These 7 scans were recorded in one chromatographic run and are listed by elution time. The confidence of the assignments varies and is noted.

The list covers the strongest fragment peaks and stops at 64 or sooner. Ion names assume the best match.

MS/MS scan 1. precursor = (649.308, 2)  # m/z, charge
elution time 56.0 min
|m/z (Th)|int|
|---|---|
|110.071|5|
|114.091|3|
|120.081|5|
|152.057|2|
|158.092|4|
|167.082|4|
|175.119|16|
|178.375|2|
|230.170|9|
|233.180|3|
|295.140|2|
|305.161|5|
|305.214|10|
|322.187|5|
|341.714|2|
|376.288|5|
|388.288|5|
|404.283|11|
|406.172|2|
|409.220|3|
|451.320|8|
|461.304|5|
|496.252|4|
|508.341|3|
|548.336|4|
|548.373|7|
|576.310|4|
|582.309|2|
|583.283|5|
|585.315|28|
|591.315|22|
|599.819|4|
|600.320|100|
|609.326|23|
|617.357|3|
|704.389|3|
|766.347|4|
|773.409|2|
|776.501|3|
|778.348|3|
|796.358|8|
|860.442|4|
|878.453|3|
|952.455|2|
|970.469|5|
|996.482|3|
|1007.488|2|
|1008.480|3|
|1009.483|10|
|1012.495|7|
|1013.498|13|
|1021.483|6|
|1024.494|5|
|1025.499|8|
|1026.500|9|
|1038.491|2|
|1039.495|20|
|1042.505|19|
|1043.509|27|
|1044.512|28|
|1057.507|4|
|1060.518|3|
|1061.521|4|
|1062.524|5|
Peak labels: 600.320 is prec-H3PO4++, 175.119 is y1, 404.283 is b1, 305.214 is tag ion, 796.358 is y8-H3PO4, 376.288 is a1, 461.304 is b2, 305.161 is y2-NH3, 120.081 is Imm-F, 322.187 is y2, 583.283 is y5, 496.252 is y4, 548.336 is b3, 158.092 is y1-NH3, 878.453 is b7-H3PO4, 617.357 is b4-H3PO4, 704.389 is b5-H3PO4, 409.220 is y3
Proposed sequence: [TMTpro]-VGSS[Phospho]SSSFR - very likely, 95%
Chemical formula: C45[13C]7H86N13[15N]2O21P
Intensity explained: 37%

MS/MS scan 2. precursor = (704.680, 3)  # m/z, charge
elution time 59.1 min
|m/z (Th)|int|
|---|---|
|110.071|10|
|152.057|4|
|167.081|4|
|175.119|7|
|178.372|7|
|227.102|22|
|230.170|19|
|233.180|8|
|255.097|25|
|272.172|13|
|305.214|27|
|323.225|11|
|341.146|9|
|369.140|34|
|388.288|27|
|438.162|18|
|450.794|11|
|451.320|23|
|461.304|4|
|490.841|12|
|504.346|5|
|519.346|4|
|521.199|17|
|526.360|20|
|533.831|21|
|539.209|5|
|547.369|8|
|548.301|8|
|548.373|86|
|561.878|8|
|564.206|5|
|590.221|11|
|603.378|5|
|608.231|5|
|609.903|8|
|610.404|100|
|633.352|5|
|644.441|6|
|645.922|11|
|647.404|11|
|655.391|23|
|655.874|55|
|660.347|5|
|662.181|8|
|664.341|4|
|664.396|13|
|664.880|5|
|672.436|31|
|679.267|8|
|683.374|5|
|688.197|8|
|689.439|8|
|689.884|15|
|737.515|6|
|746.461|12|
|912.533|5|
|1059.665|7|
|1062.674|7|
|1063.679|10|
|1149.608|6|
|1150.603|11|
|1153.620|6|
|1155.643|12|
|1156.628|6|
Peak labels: 610.404 is y6++, 548.373 is y2, 369.140 is b3-H3PO4, 672.436 is internal PAAK[TMTpro], 305.214 is tag ion, 255.097 is b2-H3PO4, 451.320 is y1, 526.360 is y4++, 490.841 is y3++, 645.922 is y7++, 561.878 is y5++, 689.439 is y8++
Proposed sequence: [Acetyl]-T[Phospho]ENS[Phospho]TSAPAAK[TMTpro]PK[TMTpro] - likely, 70%; or [Acetyl]-T[Phospho]ENST[Phospho]SAPAAK[TMTpro]PK[TMTpro] - long shot, 25%

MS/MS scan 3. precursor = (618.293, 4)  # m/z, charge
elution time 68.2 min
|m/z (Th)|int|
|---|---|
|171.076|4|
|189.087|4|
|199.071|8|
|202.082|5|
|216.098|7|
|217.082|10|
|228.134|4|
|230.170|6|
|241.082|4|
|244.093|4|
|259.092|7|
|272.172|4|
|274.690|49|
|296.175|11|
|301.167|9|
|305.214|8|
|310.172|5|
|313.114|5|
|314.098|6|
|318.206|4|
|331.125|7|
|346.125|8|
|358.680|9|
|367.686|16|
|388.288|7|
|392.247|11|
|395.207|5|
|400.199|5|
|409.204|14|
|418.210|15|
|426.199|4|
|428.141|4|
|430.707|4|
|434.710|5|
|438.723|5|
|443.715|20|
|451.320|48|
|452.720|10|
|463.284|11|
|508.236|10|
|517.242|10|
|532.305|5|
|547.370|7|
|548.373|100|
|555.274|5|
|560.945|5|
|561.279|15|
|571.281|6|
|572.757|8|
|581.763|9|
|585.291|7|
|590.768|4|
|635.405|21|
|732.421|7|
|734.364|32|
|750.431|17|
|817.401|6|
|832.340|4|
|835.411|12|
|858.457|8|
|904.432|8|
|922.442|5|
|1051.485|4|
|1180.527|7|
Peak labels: 548.373 is y2, 274.690 is y2++, 451.320 is y1, 734.364 is b5-H3PO4, 635.405 is y3, 750.431 is y4, 835.411 is b6-H3PO4, 392.247 is b1, 463.284 is b2, 217.082 is internal DT, 305.214 is tag ion, 199.071 is internal DT-H2O, 346.125 is internal SEE, 331.125 is internal SQD, 259.092 is internal EE, 1180.527 is b9-H3PO4, 216.098 is internal SQ, 732.421 is y4-H2O, 532.305 is b3-H3PO4, 922.442 is b7-H3PO4, 313.114 is internal SQD-H2O, 202.082 is internal NS, 1051.485 is b8-H3PO4, 189.087 is internal TS, 241.082 is internal EE-H2O, 832.340 is b5, 318.206 is y3++, 171.076 is internal TS-H2O, 228.134 is internal LN, 244.093 is internal QD
Proposed sequence: [TMTpro]-SAS[Phospho]SDTSEELNSQDSPK[TMTpro] - likely, 80%; or [TMTpro]-SASS[Phospho]DTSEELNSQDSPK[TMTpro] - long shot, 20%

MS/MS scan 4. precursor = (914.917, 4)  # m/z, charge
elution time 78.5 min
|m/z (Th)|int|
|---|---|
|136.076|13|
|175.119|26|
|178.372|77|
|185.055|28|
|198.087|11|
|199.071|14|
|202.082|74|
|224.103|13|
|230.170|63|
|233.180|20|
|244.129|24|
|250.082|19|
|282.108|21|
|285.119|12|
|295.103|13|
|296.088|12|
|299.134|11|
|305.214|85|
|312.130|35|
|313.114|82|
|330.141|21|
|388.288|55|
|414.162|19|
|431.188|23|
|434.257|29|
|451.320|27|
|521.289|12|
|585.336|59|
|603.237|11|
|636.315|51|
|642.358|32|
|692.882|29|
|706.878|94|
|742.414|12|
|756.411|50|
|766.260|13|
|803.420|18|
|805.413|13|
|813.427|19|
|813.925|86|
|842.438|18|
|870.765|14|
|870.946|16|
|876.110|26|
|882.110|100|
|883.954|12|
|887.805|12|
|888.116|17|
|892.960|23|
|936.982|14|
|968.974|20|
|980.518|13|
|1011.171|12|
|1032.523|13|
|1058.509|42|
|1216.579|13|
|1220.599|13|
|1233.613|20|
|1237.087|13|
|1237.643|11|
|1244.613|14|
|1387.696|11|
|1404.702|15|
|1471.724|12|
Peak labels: 706.878 is b7++, 305.214 is tag ion, 202.082 is y2-H3PO4, 585.336 is b5++, 636.315 is b3, 756.411 is b8++, 642.358 is b6++, 434.257 is b1, 431.188 is y4-H3PO4, 330.141 is y3-H3PO4, 813.427 is b9++, 521.289 is b2, 883.954 is b11-NH3++, 603.237 is y6-H3PO4
Proposed sequence: [TMTpro]-ESDTK[TMTpro]NEVNGTS[Phospho]EDIK[TMTpro]SEGDTQS[Phospho]N - long shot, 35%; or [TMTpro]-ESDTK[TMTpro]NEVNGTSEDIK[TMTpro]S[Phospho]EGDTQS[Phospho]N - long shot, 35%; or [TMTpro]-ESDTK[TMTpro]NEVNGT[Phospho]SEDIK[TMTpro]SEGDTQS[Phospho]N - long shot, 15%

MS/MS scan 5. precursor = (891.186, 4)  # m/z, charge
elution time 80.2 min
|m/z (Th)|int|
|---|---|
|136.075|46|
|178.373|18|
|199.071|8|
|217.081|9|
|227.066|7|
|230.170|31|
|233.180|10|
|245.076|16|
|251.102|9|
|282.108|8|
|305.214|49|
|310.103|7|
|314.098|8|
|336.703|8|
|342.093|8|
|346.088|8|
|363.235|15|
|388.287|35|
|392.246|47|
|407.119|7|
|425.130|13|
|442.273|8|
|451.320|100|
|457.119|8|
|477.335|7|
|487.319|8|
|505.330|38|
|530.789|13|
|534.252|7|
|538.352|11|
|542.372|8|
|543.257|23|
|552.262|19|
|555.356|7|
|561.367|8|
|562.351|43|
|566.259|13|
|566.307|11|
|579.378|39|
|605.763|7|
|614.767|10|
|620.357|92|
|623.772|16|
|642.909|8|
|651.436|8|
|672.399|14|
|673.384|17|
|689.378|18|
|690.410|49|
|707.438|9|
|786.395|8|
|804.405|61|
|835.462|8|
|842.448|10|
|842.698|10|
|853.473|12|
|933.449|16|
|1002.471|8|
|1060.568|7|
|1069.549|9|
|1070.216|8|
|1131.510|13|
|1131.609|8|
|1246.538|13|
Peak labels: 451.320 is y1, 305.214 is tag ion, 530.789 is b7++, 566.307 is b8++, 538.352 is y2, 842.448 is y10-NH3++, 542.372 is y4++, 651.436 is y3, 1131.609 is b8, 642.909 is y6++, 1060.568 is b7
Proposed sequence: [TMTpro]-TARPNSEAPLS[Phospho]GS[Phospho]EDADDSNK[TMTpro]LSK[TMTpro] - likely, 80%; or [TMTpro]-TARPNSEAPLS[Phospho]GSEDADDS[Phospho]NK[TMTpro]LSK[TMTpro] - long shot, 5%

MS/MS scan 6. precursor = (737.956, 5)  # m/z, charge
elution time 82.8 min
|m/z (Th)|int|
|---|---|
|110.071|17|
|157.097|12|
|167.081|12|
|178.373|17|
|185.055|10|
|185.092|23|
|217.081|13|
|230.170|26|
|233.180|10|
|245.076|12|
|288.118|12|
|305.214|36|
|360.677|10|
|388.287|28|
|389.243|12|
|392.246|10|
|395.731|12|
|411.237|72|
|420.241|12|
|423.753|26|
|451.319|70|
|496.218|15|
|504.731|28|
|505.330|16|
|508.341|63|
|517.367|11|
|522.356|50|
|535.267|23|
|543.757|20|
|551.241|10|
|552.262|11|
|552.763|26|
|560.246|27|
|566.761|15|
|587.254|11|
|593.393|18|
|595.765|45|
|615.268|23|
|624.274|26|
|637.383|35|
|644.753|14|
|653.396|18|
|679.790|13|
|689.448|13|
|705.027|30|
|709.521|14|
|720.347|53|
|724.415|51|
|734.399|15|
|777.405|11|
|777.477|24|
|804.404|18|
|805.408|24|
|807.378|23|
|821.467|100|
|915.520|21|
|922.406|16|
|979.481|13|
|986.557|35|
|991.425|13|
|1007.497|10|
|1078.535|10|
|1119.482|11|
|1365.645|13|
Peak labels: 821.467 is y5, 411.237 is y5++, 451.319 is y1, 508.341 is y2, 720.347 is b4, 724.415 is y4, 305.214 is tag ion, 637.383 is y3, 807.378 is b5, 535.267 is b2, 922.406 is b6, 991.425 is b7-H3PO4, 288.118 is internal EAS, 420.241 is b1, 1119.482 is b8-H3PO4, 392.246 is a1
Proposed sequence: [TMTpro]-DDGQSDS[Phospho]QAVDGDGK[TMTpro]TEASEALPSEGK[TMTpro] - very likely, 90%
Chemical formula: C130[13C]21H245N34[15N]6O63P
Intensity explained: 40%

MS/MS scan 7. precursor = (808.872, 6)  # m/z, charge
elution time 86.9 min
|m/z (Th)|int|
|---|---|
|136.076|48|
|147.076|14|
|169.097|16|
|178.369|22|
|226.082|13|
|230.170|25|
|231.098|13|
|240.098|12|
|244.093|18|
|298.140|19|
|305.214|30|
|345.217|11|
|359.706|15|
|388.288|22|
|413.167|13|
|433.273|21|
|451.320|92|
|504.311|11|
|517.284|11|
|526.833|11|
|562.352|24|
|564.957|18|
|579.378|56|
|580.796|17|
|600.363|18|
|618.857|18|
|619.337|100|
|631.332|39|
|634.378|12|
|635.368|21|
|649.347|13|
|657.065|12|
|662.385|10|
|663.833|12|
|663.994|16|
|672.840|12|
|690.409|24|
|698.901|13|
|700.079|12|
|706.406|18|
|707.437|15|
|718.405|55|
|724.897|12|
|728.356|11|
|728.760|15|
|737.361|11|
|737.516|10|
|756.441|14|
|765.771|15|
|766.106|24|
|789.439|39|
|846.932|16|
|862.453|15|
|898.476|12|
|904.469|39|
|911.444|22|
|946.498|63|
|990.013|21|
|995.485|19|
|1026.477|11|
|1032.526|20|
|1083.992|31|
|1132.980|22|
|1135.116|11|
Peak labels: 619.337 is b3, 718.405 is b4, 904.469 is b6, 789.439 is b5, 305.214 is tag ion, 690.409 is a4, 911.444 is y10-H3PO4++, 635.368 is y3-H3PO4, 433.273 is b1, 1032.526 is b7, 995.485 is y12-H3PO4++, 298.140 is internal PAE, 706.406 is y4-H3PO4, 698.901 is y7-H3PO4++, 634.378 is y6-H3PO4++, 504.311 is b2
Proposed sequence: [TMTpro]-QADVADQQTTELPAENGETENQSPAS[Phospho]EEEK[TMTpro]EAK[TMTpro]S[Phospho]D - long shot, 30%; or [TMTpro]-QADVADQQTT[Phospho]ELPAENGETENQSPASEEEK[TMTpro]EAK[TMTpro]S[Phospho]D - long shot, 30%; or [TMTpro]-QADVADQQT[Phospho]TELPAENGETENQSPASEEEK[TMTpro]EAK[TMTpro]S[Phospho]D - long shot, 25%

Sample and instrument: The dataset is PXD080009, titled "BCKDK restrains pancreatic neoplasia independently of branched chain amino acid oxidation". Organism(s): Mus musculus. Proteolysis: trypsin. Run on Orbitrap Fusion Lumos, fragmented with HCD.